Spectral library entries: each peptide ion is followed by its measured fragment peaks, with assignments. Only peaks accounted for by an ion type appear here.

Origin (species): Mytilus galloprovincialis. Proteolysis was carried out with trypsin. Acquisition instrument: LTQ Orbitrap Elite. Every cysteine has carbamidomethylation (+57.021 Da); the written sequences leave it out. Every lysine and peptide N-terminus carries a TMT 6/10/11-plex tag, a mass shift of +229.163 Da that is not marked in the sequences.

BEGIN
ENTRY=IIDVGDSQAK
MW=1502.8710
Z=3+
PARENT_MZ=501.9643
| peak_mz | I(rel) | Annotation |
| --- | --- | --- |
| 101.071 | 67 | imm. Q |
| 216.098 | 41 | int(SQ) |
| 230.170 | 239 | cleaved tag |
| 315.260 | 62 | a1 |
| 343.255 | 199 | b1 |
| 376.276 | 339 | y1 |
| 447.312 | 432 | y2 |
| 456.337 | 109 | b2 |
| 558.344 | 203 | y3-NH3 |
| 571.365 | 999 | b3 |
| 575.371 | 77 | y3 |
| 670.433 | 86 | b4 |
| 727.455 | 157 | b5 |
| 842.481 | 283 | b6 |
| 911.499 | 43 | b7-H2O |
END
Confidence: firm

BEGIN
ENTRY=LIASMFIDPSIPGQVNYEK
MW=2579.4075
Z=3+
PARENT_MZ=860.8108
| peak_mz | I(rel) | Annotation |
| --- | --- | --- |
| 101.071 | 147 | imm. Q |
| 102.055 | 150 | imm. E |
| 120.081 | 487 | imm. F |
| 230.170 | 789 | cleaved tag |
| 283.139 | 317 | int(PGQ) |
| 343.255 | 305 | b1 |
| 376.276 | 275 | y1 |
| 456.339 | 187 | b2 |
| 527.373 | 134 | b3 |
| 614.406 | 495 | b4 |
| 668.380 | 375 | y3 |
| 745.446 | 844 | b5 |
| 782.424 | 386 | y4 |
| 881.491 | 132 | y5 |
| 892.513 | 423 | b6 |
| 1005.592 | 138 | b7 |
| 1120.621 | 842 | b8 |
| 1163.619 | 999 | y8 |
END
Confidence: firm

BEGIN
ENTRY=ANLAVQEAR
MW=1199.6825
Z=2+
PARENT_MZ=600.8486
| peak_mz | I(rel) | Annotation |
| --- | --- | --- |
| 101.070 | 124 | imm. Q |
| 102.055 | 80 | imm. E |
| 112.087 | 102 | imm. R-NH3 |
| 158.092 | 228 | y1-NH3 |
| 175.119 | 623 | y1 |
| 229.129 | 133 | y2-NH3 |
| 230.170 | 999 | cleaved tag |
| 246.156 | 678 | y2 |
| 273.213 | 203 | a1 |
| 299.170 | 148 | int(NLA) |
| 301.207 | 269 | b1 |
| 415.250 | 473 | b2 |
| 486.227 | 86 | y4-NH3 |
| 500.337 | 306 | a3 |
| 503.258 | 123 | y4 |
| 528.333 | 604 | b3 |
| 670.443 | 93 | a5 |
| 673.360 | 210 | y6 |
| 698.440 | 630 | b5 |
| 786.442 | 168 | y7 |
| 826.496 | 301 | b6 |
| 883.459 | 81 | y8-NH3 |
| 900.486 | 412 | y8 |
| 955.538 | 194 | b7 |
END
Confidence: firm

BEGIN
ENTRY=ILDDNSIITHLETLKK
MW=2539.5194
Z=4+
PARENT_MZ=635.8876
| peak_mz | I(rel) | Annotation |
| --- | --- | --- |
| 110.071 | 329 | imm. H |
| 211.118 | 44 | int(TH-CO) |
| 230.170 | 273 | cleaved tag |
| 239.114 | 132 | int(TH) |
| 315.259 | 59 | a1 |
| 343.254 | 133 | b1 |
| 352.198 | 51 | int(ITH) |
| 376.276 | 129 | y1 |
| 456.338 | 102 | b2 |
| 571.365 | 119 | b3 |
| 663.931 | 40 | y7++ |
| 686.392 | 540 | b4 |
| 800.435 | 513 | b5 |
| 859.471 | 211 | a6 |
| 869.459 | 243 | b6-H2O |
| 887.467 | 999 | b6 |
| 947.661 | 62 | y4 |
| 972.556 | 157 | a7 |
| 982.546 | 91 | b7-H2O |
| 1000.552 | 320 | b7 |
| 1076.702 | 145 | y5 |
| 1113.629 | 77 | b8 |
| 1189.791 | 227 | y6 |
| 1196.662 | 44 | b9-H2O |
| 1214.677 | 117 | b9 |
| 1270.774 | 181 | parent++ |
END
Confidence: firm

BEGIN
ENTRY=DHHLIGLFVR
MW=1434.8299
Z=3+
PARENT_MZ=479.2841
| peak_mz | I(rel) | Annotation |
| --- | --- | --- |
| 120.081 | 542 | imm. F |
| 175.119 | 268 | y1 |
| 219.149 | 242 | int(FV-CO) |
| 230.170 | 370 | cleaved tag |
| 247.144 | 89 | int(FV) |
| 257.161 | 64 | y2-NH3 |
| 284.196 | 124 | int(LIG) |
| 318.181 | 66 | int(GLF) |
| 345.197 | 438 | b1 |
| 404.230 | 122 | y3-NH3 |
| 454.261 | 264 | a2 |
| 482.257 | 999 | b2 |
| 574.334 | 53 | y5-NH3 |
| 591.323 | 84 | a3 |
| 591.362 | 323 | y5 |
| 619.314 | 148 | b3 |
| 704.446 | 729 | y6 |
| 817.530 | 377 | y7 |
END
Confidence: firm

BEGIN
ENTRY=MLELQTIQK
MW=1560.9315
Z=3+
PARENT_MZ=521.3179
| peak_mz | I(rel) | Annotation |
| --- | --- | --- |
| 101.070 | 111 | imm. Q |
| 102.055 | 88 | imm. E |
| 230.170 | 220 | cleaved tag |
| 333.216 | 50 | a1 |
| 361.210 | 157 | b1 |
| 376.275 | 244 | y1 |
| 474.295 | 274 | b2 |
| 487.306 | 131 | y2-NH3 |
| 504.333 | 500 | y2 |
| 575.339 | 133 | a3 |
| 603.335 | 999 | b3 |
| 617.419 | 104 | y3 |
| 688.426 | 83 | a4 |
| 716.419 | 402 | b4 |
| 718.463 | 65 | y4 |
| 844.475 | 179 | b5 |
| 927.513 | 237 | b6-H2O |
END
Confidence: firm